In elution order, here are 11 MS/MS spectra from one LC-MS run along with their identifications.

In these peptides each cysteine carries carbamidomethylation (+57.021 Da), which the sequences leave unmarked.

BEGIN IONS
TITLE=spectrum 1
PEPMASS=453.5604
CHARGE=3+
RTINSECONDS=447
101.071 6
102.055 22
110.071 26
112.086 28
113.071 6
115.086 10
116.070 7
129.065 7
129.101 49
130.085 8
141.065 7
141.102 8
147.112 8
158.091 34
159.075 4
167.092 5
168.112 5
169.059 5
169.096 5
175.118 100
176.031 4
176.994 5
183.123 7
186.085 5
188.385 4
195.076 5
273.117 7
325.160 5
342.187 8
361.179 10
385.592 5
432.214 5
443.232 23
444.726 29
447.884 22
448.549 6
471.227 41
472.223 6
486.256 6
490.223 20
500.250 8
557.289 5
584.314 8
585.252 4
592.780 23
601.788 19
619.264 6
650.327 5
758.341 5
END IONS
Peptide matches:
1. RANELREEADR (confidence 99%)
Chemical formula: C53H91N21O21 | Precursor error: -7.7 ppm | Matched intensity: 63% | Source protein: ATP-dependent RNA helicase (SCO4096, Q9RKJ0) | Precursor neutral mass: 1357.659 Da
Fragment ions:
ion	m/z
immonium E	102.06
immonium R-NH3	112.09
y_1-NH3	158.09
y_1	175.12
internal AN	186.09
y_2-NH3	273.12
b_3-NH3	325.16
b_3	342.19
y_3	361.18
a_4	443.23
y_7^2	444.73
prec-NH3^3	447.88
b_4	471.23
y_4	490.22
b_5	584.31
b_10^2	592.78
y_10^2	601.79
y_5	619.26
y_6-NH3	758.34

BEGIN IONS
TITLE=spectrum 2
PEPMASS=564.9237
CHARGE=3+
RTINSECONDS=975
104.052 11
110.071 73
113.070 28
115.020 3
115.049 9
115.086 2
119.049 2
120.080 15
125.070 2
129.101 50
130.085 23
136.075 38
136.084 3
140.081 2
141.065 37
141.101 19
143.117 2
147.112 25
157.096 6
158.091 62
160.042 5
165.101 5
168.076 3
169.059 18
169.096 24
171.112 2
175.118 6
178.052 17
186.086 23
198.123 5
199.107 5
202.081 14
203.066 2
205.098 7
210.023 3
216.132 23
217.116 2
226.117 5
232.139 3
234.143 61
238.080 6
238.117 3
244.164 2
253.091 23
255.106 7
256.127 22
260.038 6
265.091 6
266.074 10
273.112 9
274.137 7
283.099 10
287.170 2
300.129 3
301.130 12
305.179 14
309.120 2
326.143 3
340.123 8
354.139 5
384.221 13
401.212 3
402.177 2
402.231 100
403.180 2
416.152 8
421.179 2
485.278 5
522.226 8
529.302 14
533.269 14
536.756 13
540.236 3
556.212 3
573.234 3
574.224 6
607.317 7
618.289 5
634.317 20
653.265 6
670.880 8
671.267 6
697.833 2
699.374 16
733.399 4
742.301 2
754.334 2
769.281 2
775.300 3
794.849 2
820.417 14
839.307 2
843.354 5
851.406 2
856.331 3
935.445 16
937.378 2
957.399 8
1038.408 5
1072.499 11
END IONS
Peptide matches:
1. NANSAYHDSVTMPASK (confidence 99%)
Chemical formula: C70H109N21O26S | Precursor error: -4.8 ppm | Matched intensity: 68% | Source protein: Small ribosomal subunit protein uS8 (rpsH, P49399) | Precursor neutral mass: 1691.749 Da
Fragment ions:
ion	m/z
immonium M	104.05
immonium H	110.07
y_1-H2O	129.10
y_1-NH3	130.09
immonium Y	136.08
internal PA-CO	141.10
y_1	147.11
a_2	158.09
b_2-H2O	168.08
b_2-NH3	169.06
internal PA	169.10
b_2	186.09
internal NS	202.08
internal DS	203.07
y_2-H2O	216.13
y_2-NH3	217.12
y_2	234.14
internal PAS-H2O	238.12
internal HD	253.09
internal PAS	256.13
b_3-NH3	283.10
y_3-H2O	287.17
b_3	300.13
internal YH	301.13
y_3	305.18
internal HDS	340.12
y_4-H2O	384.22
y_4	402.23
internal DSVT	403.18
internal YHD	416.15
y_5	533.27
y_10^2	536.76
y_11^2	618.29
y_6	634.32
y_14^2	754.33
y_8	820.42
y_9	935.45
y_10	1072.50

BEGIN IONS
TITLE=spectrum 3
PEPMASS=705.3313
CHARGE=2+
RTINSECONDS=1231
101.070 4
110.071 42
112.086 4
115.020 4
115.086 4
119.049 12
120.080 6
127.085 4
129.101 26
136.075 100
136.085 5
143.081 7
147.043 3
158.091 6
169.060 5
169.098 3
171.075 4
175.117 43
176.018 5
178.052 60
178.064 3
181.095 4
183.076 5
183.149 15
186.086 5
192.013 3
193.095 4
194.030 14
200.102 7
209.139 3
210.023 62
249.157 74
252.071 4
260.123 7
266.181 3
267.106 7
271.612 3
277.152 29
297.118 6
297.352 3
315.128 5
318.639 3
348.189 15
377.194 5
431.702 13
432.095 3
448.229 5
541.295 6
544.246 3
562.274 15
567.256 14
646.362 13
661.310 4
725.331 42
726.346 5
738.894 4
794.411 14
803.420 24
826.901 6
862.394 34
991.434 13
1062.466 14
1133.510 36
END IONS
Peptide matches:
1. YIAAEHYNAAMR (confidence 99%)
Chemical formula: C62H92N18O18S | Precursor error: -5.5 ppm | Matched intensity: 58% | Source protein: ATP synthase subunit beta (atpD, P0A300) | Precursor neutral mass: 1408.648 Da
Fragment ions:
ion	m/z
immonium H	110.07
immonium R-NH3	112.09
internal AA-CO	115.09
immonium Y	136.08
internal AA	143.08
y_1-NH3	158.09
y_1	175.12
internal NA	186.09
a_2	249.16
internal EH	267.11
b_2	277.15
b_3	348.19
y_3	377.19
y_7^2	431.70
y_4	448.23
b_10-NH3^2	544.25
y_5	562.27
y_10^2	567.26
y_6	725.33
y_7	862.39
y_8	991.43
y_9	1062.47
y_10	1133.51

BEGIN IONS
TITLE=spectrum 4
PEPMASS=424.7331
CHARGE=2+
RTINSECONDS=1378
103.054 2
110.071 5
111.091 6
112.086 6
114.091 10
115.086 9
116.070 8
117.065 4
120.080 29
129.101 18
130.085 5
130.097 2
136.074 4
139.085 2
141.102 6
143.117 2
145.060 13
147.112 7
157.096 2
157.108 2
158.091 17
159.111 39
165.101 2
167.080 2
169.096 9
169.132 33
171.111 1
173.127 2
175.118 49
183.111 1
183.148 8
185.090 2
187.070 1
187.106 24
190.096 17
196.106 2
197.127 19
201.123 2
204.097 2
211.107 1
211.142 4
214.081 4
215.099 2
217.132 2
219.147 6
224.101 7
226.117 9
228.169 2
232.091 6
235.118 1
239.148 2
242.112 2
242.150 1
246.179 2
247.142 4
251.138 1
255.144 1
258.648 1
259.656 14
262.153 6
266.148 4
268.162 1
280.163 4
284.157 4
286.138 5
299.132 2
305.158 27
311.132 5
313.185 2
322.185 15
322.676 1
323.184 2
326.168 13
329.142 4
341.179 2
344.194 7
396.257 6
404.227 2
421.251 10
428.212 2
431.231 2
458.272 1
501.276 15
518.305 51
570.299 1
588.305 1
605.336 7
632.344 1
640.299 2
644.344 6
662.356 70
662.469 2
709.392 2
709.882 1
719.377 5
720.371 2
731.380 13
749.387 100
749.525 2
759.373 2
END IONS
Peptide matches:
1. VSGSPVFR (confidence 99%)
Chemical formula: C38H61N11O11 | Precursor error: -4.2 ppm | Matched intensity: 75% | Source protein: Exopolysaccharide phosphotransferase SCO2594 (SCO2594, Q9L1I2) | Precursor neutral mass: 847.452 Da
Fragment ions:
ion	m/z
immonium R-NH3	112.09
internal SG-CO	117.07
immonium F	120.08
internal SG	145.06
internal SP-CO	157.10
y_1-H2O	157.11
y_1-NH3	158.09
a_2	159.11
internal SP-H2O	167.08
b_2-H2O	169.10
internal PV-CO	169.13
y_1	175.12
internal SP	185.09
b_2	187.11
internal PV	197.13
internal SGS-H2O	214.08
internal VF-CO	219.15
internal GSP-H2O	224.10
b_3-H2O	226.12
internal SGS	232.09
internal GSP	242.11
internal VF	247.14
y_4^2	259.66
internal SPV-H2O	266.15
internal SPV	284.16
y_2-NH3	305.16
y_2	322.19
y_6-H2O^2	322.68
internal SGSP	329.14
internal GSPV	341.18
internal PVF	344.19
y_3-NH3	404.23
y_3	421.25
b_5	428.21
y_4-NH3	501.28
y_4	518.31
y_5-NH3	588.31
y_5	605.34
y_6-H2O	644.34
y_6	662.36
y_7-H2O	731.38
y_7	749.39

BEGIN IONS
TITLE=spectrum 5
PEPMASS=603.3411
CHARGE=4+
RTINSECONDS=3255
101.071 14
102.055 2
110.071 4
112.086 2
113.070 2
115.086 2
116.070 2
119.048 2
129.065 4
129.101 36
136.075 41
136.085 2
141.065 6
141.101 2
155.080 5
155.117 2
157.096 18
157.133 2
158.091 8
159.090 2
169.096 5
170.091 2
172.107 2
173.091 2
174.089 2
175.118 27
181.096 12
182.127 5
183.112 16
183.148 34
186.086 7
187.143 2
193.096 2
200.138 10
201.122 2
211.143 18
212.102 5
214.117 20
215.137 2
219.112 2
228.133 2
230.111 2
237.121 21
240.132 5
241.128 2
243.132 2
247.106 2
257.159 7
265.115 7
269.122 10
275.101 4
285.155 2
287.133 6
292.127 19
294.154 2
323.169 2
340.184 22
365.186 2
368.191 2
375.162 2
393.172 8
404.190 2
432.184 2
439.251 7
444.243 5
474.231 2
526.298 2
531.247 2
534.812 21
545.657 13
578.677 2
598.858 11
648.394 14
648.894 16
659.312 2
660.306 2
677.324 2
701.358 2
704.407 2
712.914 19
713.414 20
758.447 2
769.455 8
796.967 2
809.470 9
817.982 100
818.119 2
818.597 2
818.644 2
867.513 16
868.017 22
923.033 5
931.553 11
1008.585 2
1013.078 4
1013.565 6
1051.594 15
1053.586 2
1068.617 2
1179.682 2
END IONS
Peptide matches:
1. VGGATYQVPIEVKPGRANTLALR (confidence 99%)
Chemical formula: C107H180N32O31 | Precursor error: -5.8 ppm | Matched intensity: 85% | Source protein: Small ribosomal subunit protein uS7 (rspG, Q9L0K4) | Precursor neutral mass: 2409.335 Da
Fragment ions:
ion	m/z
immonium Q	101.07
immonium E	102.06
immonium R-NH3	112.09
internal GA	129.07
a_2	129.10
immonium Y	136.08
internal PG	155.08
b_2	157.10
y_1-NH3	158.09
internal AT	173.09
y_1	175.12
internal PI-CO	183.15
internal AN	186.09
internal TL-CO	187.14
internal QV-CO	200.14
internal PI	211.14
internal GAT-H2O	212.10
b_3	214.12
internal TL	215.14
internal QV	228.13
internal GAT	230.11
internal TY-CO	237.12
internal IE	243.13
internal TY-H2O	247.11
a_4	257.16
internal TY	265.12
internal ANT-H2O	269.12
b_4	285.16
internal ANT	287.13
internal YQ	292.13
internal PIE	340.18
b_5-H2O	368.19
internal TYQ-H2O	375.16
internal TYQ	393.17
internal VPIE	439.25
y_10-NH3^2	526.30
b_6-H2O	531.25
y_10^2	534.81
y_15^3	545.66
y_16^3	578.68
y_11^2	598.86
y_12^2	648.39
y_12^2 M+1	648.89
b_7-H2O	659.31
b_7	677.32
y_13-NH3^2	704.41
y_13^2	712.91
y_13^2 M+1	713.41
y_7	758.45
y_14^2	769.46
y_15-NH3^2	809.47
y_15^2	817.98
y_16^2	867.51
y_16^2 M+1	868.02
y_17-NH3^2	923.03
y_17^2	931.55
y_18^2	1013.08
y_10-NH3	1051.59
y_10	1068.62
y_11-NH3	1179.68

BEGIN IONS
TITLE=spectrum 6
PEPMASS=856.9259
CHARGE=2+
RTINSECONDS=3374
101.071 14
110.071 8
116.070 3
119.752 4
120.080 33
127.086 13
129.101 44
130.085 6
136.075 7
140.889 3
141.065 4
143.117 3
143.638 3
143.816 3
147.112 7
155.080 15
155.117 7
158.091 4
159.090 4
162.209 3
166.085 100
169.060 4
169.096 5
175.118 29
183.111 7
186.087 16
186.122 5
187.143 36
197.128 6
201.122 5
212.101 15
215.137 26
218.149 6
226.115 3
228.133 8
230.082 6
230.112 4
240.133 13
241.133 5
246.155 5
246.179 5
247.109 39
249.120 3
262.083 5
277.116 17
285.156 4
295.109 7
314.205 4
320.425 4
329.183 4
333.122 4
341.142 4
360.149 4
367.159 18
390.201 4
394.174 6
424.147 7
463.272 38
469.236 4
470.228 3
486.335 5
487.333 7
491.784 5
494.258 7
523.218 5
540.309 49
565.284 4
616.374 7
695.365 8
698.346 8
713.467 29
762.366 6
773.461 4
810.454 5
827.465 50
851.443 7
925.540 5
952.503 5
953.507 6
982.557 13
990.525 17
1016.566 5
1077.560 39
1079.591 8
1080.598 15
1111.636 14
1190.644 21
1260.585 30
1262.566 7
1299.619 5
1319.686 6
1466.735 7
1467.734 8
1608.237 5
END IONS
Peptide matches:
1. VM(ox)FELSYPNEKIAR (confidence 90%)
Chemical formula: C77H121N19O23S | Precursor error: -13.5 ppm | Matched intensity: 29% | Source protein: Large ribosomal subunit protein uL16 (rplP, Q9L0D3) | Precursor neutral mass: 1711.837 Da
Fragment ions:
ion	m/z
immonium F	120.08
immonium Y	136.08
y_1-NH3	158.09
y_1	175.12
b_2-CH4SO	183.11
y_2	246.16
b_2	247.11
internal PNE	341.14
internal FEL	390.20
b_3	394.17
internal M(ox)FE	424.15
internal PNEK	469.24
y_4	487.33
b_4	523.22
y_5	616.37
y_7-NH3	810.45
y_7	827.47
y_8	990.53
y_9	1077.56
y_10	1190.64
y_11	1319.69
y_12	1466.74
y_12 M+1	1467.73

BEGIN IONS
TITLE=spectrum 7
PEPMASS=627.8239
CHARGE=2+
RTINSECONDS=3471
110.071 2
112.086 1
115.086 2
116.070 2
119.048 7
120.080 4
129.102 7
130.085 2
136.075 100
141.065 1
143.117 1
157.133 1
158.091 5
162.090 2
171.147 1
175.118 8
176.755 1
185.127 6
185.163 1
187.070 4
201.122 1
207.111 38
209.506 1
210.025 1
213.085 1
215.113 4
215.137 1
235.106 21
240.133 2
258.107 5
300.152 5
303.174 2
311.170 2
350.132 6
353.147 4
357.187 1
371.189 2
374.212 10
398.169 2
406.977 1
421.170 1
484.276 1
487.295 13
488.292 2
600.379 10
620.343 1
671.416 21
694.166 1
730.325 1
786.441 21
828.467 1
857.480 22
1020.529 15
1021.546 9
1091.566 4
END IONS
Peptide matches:
1. YAYADALLAAGR (confidence 99%)
Chemical formula: C57H87N15O17 | Precursor error: -5.7 ppm | Matched intensity: 79% | Source protein: Tetratricopeptide repeat protein (SCO1790, Q9S210) | Precursor neutral mass: 1253.633 Da
Fragment ions:
ion	m/z
immonium R-NH3	112.09
immonium Y	136.08
internal AL-CO	157.13
y_1-NH3	158.09
y_1	175.12
internal AL	185.13
internal AD	187.07
a_2	207.11
y_2-NH3	215.11
b_2	235.11
internal ADA	258.11
internal DAL	300.15
y_3	303.17
internal YAD	350.13
y_4-NH3	357.19
internal ADAL	371.19
y_4	374.21
b_3	398.17
internal AYAD	421.17
y_5	487.30
y_6	600.38
y_7	671.42
y_8	786.44
y_9	857.48

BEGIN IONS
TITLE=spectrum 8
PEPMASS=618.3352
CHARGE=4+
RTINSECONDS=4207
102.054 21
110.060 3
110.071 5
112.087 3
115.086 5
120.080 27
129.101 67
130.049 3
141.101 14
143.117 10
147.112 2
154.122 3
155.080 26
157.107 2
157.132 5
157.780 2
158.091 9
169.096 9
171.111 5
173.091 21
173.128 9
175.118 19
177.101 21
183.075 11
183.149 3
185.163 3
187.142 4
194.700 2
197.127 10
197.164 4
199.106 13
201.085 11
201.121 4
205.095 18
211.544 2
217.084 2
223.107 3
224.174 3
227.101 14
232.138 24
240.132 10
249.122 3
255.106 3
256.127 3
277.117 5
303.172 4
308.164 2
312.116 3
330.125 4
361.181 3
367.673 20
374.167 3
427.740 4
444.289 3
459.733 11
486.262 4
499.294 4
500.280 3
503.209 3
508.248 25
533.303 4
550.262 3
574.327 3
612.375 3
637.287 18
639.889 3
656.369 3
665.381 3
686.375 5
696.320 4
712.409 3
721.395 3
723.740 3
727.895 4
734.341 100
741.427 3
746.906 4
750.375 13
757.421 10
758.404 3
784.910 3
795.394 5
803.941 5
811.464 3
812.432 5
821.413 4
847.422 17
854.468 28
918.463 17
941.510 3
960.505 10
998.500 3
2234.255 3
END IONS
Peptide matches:
1. EAELDRVKGLAAEKLLPEFEGR (confidence 99%)
Chemical formula: C109H180N30O35 | Precursor error: -4.5 ppm | Matched intensity: 52% | Source protein: Polyribonucleotide nucleotidyltransferase (pnp, Q8CJQ6) | Precursor neutral mass: 2469.312 Da
Fragment ions:
ion	m/z
a_1	102.05
immonium R-NH3	112.09
immonium F	120.08
internal GL-CO	143.12
y_1-H2O	157.11
y_1-NH3	158.09
internal GL	171.11
a_2	173.09
y_1	175.12
b_2-H2O	183.08
internal PE-CO	199.11
b_2	201.09
internal PE	227.10
y_2	232.14
internal EF-CO	249.12
internal EF	277.12
b_3-H2O	312.12
b_3	330.13
y_3	361.18
y_6^2	367.67
internal PEF	374.17
internal DRVK	499.29
internal PEFE	503.21
y_4	508.25
y_5	637.29
b_6-H2O	696.32
y_13-H2O^2	727.90
y_6	734.34
b_14-H2O^2	746.91
y_20^3	757.42
b_7-H2O	795.39
b_15-NH3^2	803.94
y_7	847.42
b_8	941.51
y_8	960.51

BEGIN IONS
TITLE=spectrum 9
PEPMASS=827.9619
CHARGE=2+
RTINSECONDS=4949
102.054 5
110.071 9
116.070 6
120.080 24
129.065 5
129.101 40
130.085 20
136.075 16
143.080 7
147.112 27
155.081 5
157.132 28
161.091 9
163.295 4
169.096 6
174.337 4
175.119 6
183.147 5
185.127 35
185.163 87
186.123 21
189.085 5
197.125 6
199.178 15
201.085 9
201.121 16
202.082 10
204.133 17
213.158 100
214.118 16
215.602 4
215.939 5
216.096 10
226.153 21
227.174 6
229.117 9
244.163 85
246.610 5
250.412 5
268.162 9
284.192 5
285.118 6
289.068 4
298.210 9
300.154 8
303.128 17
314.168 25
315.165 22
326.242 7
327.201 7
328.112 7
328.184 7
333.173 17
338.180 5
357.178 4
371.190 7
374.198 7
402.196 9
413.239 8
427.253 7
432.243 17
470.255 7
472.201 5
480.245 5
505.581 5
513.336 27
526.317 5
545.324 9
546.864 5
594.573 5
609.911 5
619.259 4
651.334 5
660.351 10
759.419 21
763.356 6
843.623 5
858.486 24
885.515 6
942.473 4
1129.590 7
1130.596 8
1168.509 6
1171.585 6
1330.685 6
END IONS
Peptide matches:
1. IVIAEDGVVVDLVEGK (confidence 99%)
Chemical formula: C74H127N17O25 | Precursor error: -5.8 ppm | Matched intensity: 47% | Source protein: Ribonuclease J (rnj, O86842) | Precursor neutral mass: 1653.909 Da
Fragment ions:
ion	m/z
immonium E	102.05
y_1-H2O	129.10
y_1-NH3	130.09
y_1	147.11
a_2	185.16
y_2-H2O	186.12
y_2	204.13
b_2	213.16
internal VIA	284.19
internal VVV	298.21
internal IAE	314.17
y_3-H2O	315.17
b_3	326.24
internal VDL	328.18
y_3	333.17
internal DGVV	371.19
internal VIAE	413.24
internal VVDL	427.25
y_4	432.24
b_5	526.32
y_5	545.32
y_6	660.35
y_7	759.42
y_8	858.49
y_11	1129.59
y_11 M+1	1130.60

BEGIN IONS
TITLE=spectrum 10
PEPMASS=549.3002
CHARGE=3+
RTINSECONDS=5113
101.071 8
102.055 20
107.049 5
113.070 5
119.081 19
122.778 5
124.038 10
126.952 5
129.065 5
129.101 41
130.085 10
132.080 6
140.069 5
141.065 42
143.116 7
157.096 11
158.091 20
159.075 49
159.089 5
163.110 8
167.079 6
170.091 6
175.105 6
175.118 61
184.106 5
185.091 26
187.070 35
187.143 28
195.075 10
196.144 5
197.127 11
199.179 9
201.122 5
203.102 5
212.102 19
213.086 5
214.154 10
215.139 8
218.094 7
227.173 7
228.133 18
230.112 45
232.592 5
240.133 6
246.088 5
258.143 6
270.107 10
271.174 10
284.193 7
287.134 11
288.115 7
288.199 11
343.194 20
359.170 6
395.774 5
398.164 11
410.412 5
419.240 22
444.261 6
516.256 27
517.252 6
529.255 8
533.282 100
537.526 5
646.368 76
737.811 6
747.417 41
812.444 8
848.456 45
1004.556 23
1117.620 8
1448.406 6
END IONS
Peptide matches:
1. GETQILGVTTLNMLR (confidence 99%)
Chemical formula: C70H124N20O23S | Precursor error: -4.9 ppm | Matched intensity: 78% | Source protein: Polyribonucleotide nucleotidyltransferase (pnp, Q8CJQ6) | Precursor neutral mass: 1644.879 Da
Fragment ions:
ion	m/z
immonium Q	101.07
immonium E	102.06
internal GV-CO	129.10
internal GV	157.10
y_1-NH3	158.09
a_2	159.08
internal TT-CO	175.11
y_1	175.12
internal TT-H2O	185.09
b_2	187.07
internal TL-CO	187.14
internal TL-H2O	197.13
internal IL-CO	199.18
internal VT	201.12
internal TT	203.10
internal TQ-H2O	212.10
internal TL	215.14
internal NM-CO	218.09
internal IL	227.17
internal LN	228.13
internal TQ	230.11
internal GVT-H2O	240.13
internal NM	246.09
internal GVT	258.14
b_3-H2O	270.11
y_2-NH3	271.17
internal ILG	284.19
b_3	288.12
y_2	288.20
internal TQI	343.19
internal LNM	359.17
b_4-H2O	398.16
y_3	419.24
y_4-NH3	516.26
b_5	529.26
y_4	533.28
y_5	646.37
y_6	747.42
y_7	848.46
y_9	1004.56
y_10	1117.62

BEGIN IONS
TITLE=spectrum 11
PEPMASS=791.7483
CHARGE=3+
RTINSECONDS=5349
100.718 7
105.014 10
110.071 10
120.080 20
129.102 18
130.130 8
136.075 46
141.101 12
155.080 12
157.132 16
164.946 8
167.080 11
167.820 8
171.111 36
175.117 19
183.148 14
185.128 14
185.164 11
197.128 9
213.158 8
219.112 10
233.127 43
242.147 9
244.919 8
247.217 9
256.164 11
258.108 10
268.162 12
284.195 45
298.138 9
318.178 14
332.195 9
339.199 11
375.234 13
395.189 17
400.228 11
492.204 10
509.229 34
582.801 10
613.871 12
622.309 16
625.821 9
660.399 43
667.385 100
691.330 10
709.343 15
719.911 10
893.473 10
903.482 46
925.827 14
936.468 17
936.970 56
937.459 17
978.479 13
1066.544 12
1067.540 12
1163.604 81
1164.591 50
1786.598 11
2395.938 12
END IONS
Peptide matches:
1. VALAFPPAENLSPYGADATLLSR (confidence 90%)
Chemical formula: C108H169N27O33 | Precursor error: -6.1 ppm | Matched intensity: 42% | Source protein: Solute-binding lipoprotein (SCO6644, O86690) | Precursor neutral mass: 2372.223 Da
Fragment ions:
ion	m/z
immonium F	120.08
immonium Y	136.08
b_2	171.11
y_1	175.12
internal ALA	256.16
internal ADA	258.11
b_3	284.20
internal PAE	298.14
internal LAF	332.20
y_3	375.23
internal PPAE	395.19
internal PPAEN	509.23
y_12^2	625.82
y_6	660.40
y_9	903.48
y_18^2	936.47
y_10	1066.54
y_10 M+1	1067.54
y_11	1163.60

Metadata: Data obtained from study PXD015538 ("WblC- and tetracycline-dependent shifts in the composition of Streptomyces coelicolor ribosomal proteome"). The specimen is from Streptomyces coelicolor A3(2). YEME cultures treated with 0.25 µg/ml tetracycline for 2 h; 70S ribosomes purified by sucrose gradient, urea denatured, reduced, alkylated, trypsin digested, C18 cleaned; nanoLC C18 100 min gradient, Q Exactive HCD, label-free quantification in MaxQuant. Sample details: strain: A3(2); material: 70S ribosome fraction; genotype: wild type; treatment: untreated. Proteolysis: trypsin. Instrument: Q Exactive; fragmentation: HCD.